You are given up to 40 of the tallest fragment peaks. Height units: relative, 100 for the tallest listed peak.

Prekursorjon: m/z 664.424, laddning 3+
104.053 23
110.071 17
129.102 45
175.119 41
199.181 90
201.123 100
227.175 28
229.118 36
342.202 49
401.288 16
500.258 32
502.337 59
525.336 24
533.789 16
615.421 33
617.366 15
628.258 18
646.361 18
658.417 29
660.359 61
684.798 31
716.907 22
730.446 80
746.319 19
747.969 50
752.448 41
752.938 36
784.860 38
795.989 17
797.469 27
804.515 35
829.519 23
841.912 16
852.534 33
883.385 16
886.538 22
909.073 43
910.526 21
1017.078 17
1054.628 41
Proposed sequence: LNRLPVSIRIVLESLLR [99%]
Calculated monoisotopic mass: 1990.2415 Da | Matched intensity: 33% | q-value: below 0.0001 | Species: Akkermansia muciniphila | Observed mass: 1990.250 Da
Peak annotations:
175.12: y1
342.20: internal-VLE
401.29: y3
525.34: b9++
617.37: y5
658.42: precursor-H2O+++
730.45: y6
747.97: y13++
795.99: b14++
804.52: y14++
829.52: y7
852.53: b15++
909.07: b16++

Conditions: The sample analysed here came from Akkermansia muciniphila ATCC BAA-835. Sample conditions: strain: MucT (ATCC BAA-835); material: cells; medium: basal medium; treatment: vehicle control; time: 21 h. The enzyme used for digestion was trypsin. Spectra were acquired by HCD fragmentation; the instrument was Orbitrap Exploris 480.